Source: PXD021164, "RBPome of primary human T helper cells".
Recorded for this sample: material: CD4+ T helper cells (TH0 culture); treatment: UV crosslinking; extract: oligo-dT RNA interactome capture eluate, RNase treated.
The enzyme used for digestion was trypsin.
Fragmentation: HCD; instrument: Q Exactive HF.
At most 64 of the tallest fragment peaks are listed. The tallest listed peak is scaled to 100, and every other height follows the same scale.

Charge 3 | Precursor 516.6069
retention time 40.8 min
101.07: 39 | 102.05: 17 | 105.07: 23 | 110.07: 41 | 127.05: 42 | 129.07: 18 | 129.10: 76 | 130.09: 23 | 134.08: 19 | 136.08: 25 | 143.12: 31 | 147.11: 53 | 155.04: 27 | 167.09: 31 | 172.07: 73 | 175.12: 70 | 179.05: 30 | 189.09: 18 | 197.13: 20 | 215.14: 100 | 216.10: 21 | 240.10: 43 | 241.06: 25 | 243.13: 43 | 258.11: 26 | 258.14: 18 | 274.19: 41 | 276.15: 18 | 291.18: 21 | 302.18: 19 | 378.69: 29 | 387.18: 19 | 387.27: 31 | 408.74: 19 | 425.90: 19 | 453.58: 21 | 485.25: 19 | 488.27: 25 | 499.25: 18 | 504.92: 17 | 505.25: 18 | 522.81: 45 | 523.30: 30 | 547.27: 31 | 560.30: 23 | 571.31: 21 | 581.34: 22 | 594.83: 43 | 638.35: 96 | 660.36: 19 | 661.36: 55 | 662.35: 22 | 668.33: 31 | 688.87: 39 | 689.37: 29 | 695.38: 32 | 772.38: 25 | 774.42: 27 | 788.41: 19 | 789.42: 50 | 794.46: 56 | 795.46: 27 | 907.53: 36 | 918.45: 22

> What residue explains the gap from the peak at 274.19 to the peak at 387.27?
They sit 113.08 apart, and that matches leucine or isoleucine (L/I) (residue mass 113.08).

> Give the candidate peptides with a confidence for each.
GNTSGSHIVNH[+57.0215]LVR 90%

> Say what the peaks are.
110.07 -> imm. H | 155.04 -> b2-NH3 | 172.07 -> b2 | 175.12 -> y1 | 274.19 -> y2 | 291.18 -> y4 2+ | 387.27 -> y3 | 425.90 -> y11 3+ | 522.81 -> y8 2+ | 581.34 -> y4 | 594.83 -> y10 2+ | 638.35 -> y11 2+ | 688.87 -> y12 2+ | 695.38 -> y5 | 794.46 -> y6 | 907.53 -> y7